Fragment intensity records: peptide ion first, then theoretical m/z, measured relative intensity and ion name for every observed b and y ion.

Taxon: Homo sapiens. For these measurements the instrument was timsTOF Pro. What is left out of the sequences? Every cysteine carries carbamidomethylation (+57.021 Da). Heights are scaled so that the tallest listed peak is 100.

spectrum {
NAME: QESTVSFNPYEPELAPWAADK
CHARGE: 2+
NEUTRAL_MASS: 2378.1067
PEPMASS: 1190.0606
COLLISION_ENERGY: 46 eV
ProductMz, Abundance %, Annotation
333.18, 62, y3
545.26, 35, b5
687.35, 72, y6
893.40, 58, b8
1226.61, 68, y11
1282.56, 56, b11
1486.72, 100, y13
1600.76, 32, y14
}

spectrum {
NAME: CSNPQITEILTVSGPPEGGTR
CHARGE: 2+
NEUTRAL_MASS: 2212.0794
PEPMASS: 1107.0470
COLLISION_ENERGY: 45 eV
ProductMz, Abundance %, Annotation
519.25, 62, y5
587.22, 100, b5
713.36, 31, y7
770.38, 75, y8
857.41, 98, y9
930.40, 75, b8
1057.53, 35, y11
1170.61, 56, y12
1356.68, 95, b12
}

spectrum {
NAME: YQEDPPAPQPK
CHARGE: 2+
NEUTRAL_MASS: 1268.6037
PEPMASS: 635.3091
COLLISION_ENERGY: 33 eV
ProductMz, Abundance %, Annotation
292.13, 65, b2
421.17, 28, b3
469.28, 59, y4
536.20, 38, b4
540.31, 49, y5
637.37, 81, y6
734.42, 63, y7
849.45, 35, y8
978.49, 100, y9
1026.45, 35, b9
1106.55, 47, y10
}

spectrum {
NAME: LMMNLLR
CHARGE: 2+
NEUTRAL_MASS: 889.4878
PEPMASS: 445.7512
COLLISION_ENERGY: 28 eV
ProductMz, Abundance %, Annotation
245.13, 21, b2
288.20, 26, y2
401.29, 17, y3
490.22, 18, b4
515.33, 51, y4
646.37, 35, y5
777.41, 100, y6
}

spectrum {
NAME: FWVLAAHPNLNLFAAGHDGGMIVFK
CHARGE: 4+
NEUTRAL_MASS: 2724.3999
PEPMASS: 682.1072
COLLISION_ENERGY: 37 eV
ProductMz, Abundance %, Annotation
294.18, 57, y2
334.15, 39, b2
393.25, 100, y3
502.26, 40, y9^2+
506.33, 31, y4
566.28, 70, y11^2+
617.34, 25, b5
637.37, 41, y5
751.42, 34, y7
825.44, 23, b7
866.44, 46, y8
950.99, 30, y18^2+
988.00, 12, b18^2+
1003.50, 32, y9
1045.02, 63, b20^2+
1060.52, 55, y10
1202.60, 11, y12
}

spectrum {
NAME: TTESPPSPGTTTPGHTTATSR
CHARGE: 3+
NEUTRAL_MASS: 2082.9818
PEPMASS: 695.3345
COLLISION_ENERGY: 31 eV
ProductMz, Abundance %, Annotation
419.18, 86, b4
434.24, 67, y4
464.24, 96, y9^2+
516.23, 58, b5
636.33, 46, y6
692.84, 74, y14^2+
700.31, 41, b7
736.36, 66, y15^2+
784.89, 63, y16^2+
833.41, 100, y17^2+
876.93, 64, y18^2+
927.46, 59, y9
941.45, 46, y19^2+
1384.68, 5, y14
}

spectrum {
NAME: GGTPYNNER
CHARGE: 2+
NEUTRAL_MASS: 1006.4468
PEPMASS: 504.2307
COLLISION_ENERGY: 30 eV
ProductMz, Abundance %, Annotation
216.10, 100, b3
418.20, 67, y3
532.25, 60, y4
695.31, 35, y5
792.36, 81, y6
}

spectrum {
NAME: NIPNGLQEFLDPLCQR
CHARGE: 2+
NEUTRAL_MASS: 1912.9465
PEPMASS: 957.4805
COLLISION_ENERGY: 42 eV
ProductMz, Abundance %, Annotation
609.34, 100, b6
673.35, 56, y5
788.37, 94, y6
901.46, 39, y7
1048.52, 65, y8
1305.63, 48, y10
}

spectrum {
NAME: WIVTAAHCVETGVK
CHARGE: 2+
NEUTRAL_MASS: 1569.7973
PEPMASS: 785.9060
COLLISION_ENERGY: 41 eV
ProductMz, Abundance %, Annotation
300.17, 95, b2
404.25, 59, y4
533.29, 48, y5
571.32, 59, b5
632.36, 39, y6
642.36, 100, b6
779.42, 50, b7
792.39, 52, y7
929.45, 64, y8
939.45, 41, b8
1000.49, 63, y9
1071.53, 56, y10
1167.56, 56, b10
1172.57, 85, y11
1271.64, 63, y12
1384.73, 60, y13
}